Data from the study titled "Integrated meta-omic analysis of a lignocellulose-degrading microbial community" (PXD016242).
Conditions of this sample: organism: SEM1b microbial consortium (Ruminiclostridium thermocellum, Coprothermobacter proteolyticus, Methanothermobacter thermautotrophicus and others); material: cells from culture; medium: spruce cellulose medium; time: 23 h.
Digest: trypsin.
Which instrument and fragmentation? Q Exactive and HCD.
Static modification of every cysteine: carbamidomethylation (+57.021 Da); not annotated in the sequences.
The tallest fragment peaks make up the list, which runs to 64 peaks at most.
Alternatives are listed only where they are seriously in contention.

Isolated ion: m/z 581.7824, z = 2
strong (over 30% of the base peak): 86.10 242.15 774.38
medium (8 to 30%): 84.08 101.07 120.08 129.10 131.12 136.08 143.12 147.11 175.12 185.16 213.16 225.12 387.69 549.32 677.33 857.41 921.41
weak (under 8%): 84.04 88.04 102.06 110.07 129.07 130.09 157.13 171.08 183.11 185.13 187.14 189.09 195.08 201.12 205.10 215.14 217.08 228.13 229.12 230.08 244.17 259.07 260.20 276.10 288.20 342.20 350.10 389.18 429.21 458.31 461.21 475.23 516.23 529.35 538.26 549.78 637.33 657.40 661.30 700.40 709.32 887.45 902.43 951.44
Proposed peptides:
  IQM[Oxidation]PPEFER	highly likely
Modifications: oxidation on M3; Formula: C51H79N13O16S; Monoisotopic mass: 1161.5488 Da; Explained intensity: 52%; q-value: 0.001; Source protein: Alcohol acetyltransferase (Cthe_1185, A3DEN8); Residues: 359-367; Protein's organism: Acetivibrio thermocellus; Measured neutral mass: 1161.550 Da; Stretches of unproven order: I1-Q2, P5-E8
Fragment matches:
86.10	immonium L/I
774.38	y6
242.15	b2
120.08	immonium F
175.12	y1
921.41	y7
387.69	y6++
101.07	immonium Q
857.41	y7-CH4SO
225.12	b2-NH3
677.33	y5
84.04	immonium E-H2O
102.06	immonium E
549.78	parent-CH4SO++
276.10	int QM[Oxidation]
389.18	b3
516.23	y8-H2O++
429.21	y7-CH4SO++
461.21	y7++